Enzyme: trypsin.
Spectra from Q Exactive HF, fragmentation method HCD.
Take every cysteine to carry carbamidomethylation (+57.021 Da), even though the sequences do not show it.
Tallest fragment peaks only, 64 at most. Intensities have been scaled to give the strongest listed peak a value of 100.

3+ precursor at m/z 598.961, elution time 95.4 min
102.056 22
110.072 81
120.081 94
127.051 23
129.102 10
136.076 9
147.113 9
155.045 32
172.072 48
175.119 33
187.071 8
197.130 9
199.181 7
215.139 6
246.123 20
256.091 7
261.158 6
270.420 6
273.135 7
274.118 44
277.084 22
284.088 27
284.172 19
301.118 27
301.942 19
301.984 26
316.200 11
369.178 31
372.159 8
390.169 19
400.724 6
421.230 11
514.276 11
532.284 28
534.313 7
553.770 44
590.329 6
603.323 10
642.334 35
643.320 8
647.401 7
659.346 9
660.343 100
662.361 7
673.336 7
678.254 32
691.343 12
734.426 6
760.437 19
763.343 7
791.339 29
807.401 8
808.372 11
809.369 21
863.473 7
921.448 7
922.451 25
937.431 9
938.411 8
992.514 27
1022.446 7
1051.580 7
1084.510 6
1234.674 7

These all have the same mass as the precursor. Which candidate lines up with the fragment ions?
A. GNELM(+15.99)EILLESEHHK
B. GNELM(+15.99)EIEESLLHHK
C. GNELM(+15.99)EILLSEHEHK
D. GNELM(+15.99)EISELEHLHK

Answer: B
Compare the matched b and y ions: 7 for A, 11 for B, 6 for C and 7 for D.

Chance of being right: 99%
Explained peaks: 102.056 = imm E | 110.072 = imm H | 129.102 = y1-H2O | 147.113 = y1 | 155.045 = b2-NH3 | 172.072 = b2 | 284.088 = b3-NH3 | 284.172 = y2 | 301.118 = b3 | 372.159 = ELM(+15.99)-H2O internal | 390.169 = ELM(+15.99) internal | 421.230 = y3 | 534.313 = y4 | 647.401 = y5 | 659.346 = y11-CH4SO²⁺ | 691.343 = y11²⁺ | 734.426 = y6 | 863.473 = y7 | 992.514 = y8